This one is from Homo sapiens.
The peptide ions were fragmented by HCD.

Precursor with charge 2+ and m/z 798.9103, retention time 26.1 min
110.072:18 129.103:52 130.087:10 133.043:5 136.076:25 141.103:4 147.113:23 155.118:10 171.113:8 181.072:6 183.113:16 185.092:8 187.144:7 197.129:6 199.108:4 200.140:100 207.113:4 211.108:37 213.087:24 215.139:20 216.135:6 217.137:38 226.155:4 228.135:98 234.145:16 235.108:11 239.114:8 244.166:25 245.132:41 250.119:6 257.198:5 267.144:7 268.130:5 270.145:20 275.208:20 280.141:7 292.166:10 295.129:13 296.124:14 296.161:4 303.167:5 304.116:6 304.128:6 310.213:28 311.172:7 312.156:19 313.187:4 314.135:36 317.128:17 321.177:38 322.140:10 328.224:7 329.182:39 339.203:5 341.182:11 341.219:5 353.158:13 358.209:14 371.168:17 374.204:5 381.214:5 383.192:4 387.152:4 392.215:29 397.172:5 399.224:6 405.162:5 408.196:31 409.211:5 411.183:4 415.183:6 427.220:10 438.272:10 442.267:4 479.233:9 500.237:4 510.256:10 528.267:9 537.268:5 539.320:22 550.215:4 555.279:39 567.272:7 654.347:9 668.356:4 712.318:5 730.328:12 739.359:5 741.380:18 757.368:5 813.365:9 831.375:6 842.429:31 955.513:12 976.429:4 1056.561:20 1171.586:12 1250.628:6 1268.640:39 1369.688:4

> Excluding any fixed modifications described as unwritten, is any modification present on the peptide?
No, there is none to report.

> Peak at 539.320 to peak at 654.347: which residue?
The observed gap, 115.027, agrees with the residue mass of aspartate (D), 115.027.

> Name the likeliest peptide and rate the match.
* NLTPDTLTSDTYKK (99%)

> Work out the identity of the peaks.
* 200.140 = a2
* 228.135 = b2
* 129.103 = y1-H2O
* 1268.640 = y11
* 329.182 = b3
* 211.108 = b2-NH3
* 314.135 = internal-TPD
* 842.429 = y7
* 136.076 = Y immonium
* 147.113 = y1
* 539.320 = y4
* 1056.561 = y9
* 275.208 = y2
* 312.156 = b3-NH3
* 741.380 = y6
* 296.124 = internal-TPD-H2O
* 955.513 = y8
* 1171.586 = y10
* 438.272 = y3
* 130.087 = y1-NH3
* 427.220 = internal-LTPD
* 654.347 = y5
* 528.267 = internal-PDTLT
* 311.172 = b3-H2O
* 304.116 = internal-TSD
* 415.183 = internal-TPDT
* 1250.628 = y11-H2O
* 409.211 = b4-NH3
* 405.162 = internal-TSDT
* 257.198 = y2-H2O
* 1369.688 = y12

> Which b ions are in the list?
b2 and b3.